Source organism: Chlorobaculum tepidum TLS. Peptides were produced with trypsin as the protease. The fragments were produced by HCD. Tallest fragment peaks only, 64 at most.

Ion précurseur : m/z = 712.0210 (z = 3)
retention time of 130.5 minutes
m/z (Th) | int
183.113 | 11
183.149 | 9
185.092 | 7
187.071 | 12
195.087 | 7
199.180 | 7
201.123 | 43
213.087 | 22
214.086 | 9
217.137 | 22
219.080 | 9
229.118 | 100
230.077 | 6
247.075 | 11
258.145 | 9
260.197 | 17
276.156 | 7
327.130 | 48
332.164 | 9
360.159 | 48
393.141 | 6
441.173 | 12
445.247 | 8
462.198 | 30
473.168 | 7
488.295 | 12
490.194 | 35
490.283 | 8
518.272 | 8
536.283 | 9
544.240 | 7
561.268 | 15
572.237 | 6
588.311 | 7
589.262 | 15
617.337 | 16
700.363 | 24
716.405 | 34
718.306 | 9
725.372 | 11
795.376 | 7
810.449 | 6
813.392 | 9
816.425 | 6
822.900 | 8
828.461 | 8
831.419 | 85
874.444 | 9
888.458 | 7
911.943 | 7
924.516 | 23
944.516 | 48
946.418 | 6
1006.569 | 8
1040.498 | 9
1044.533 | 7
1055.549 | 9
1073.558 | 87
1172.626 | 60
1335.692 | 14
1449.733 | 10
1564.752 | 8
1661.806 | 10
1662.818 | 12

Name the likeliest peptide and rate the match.
IDMIPDNYVELDVENARK [near certain]

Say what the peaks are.
y4 at 488.295 | y5 at 617.337 | y6 at 716.405 | y8 at 944.516 | y9 at 1073.558 | y10 at 1172.626 | y11 at 1335.692 | y12 at 1449.733 | y12++ at 725.372 | y13 at 1564.752 | y14 at 1661.806 | b2 at 229.118 | b3 at 360.159 | y9-H2O at 1055.549 | y14-NH3++ at 822.900 | a2 at 201.123 | a3 at 332.164 | PD-CO internal at 185.092 | PD internal at 213.087 | DM-CO internal at 219.080 | DN internal at 230.077 | DM internal at 247.075 | PDN internal at 327.130 | DNY internal at 393.141 | PDNY internal at 490.194 | PDNYV internal at 589.262 | PDNYVE internal at 718.306 | y14 isotope at 1662.818

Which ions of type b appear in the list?
b2 and b3.

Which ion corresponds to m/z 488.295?
That's y4 at m/z 488.295, in other words the last 4 residues (NARK), charge 1+.